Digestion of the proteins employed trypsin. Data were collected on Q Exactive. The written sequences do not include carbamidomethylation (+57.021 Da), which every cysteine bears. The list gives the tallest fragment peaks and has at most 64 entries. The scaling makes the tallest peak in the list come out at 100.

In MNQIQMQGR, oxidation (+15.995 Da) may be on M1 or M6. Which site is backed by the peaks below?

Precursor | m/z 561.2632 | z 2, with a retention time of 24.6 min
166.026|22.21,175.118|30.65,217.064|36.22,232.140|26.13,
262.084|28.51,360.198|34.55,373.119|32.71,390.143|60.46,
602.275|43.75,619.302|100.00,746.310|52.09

Assigned site M1: M(ox)NQIQMQGR. Ion evidence (b2 at 262.084, b3 at 390.143 and y5 at 619.302) fits M1, not M6.

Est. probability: 99%
Labelled peaks:
175.12: y1
232.14: y2
262.08: b2
360.20: y3
373.12: b3-17
390.14: b3
602.28: y5-17
619.30: y5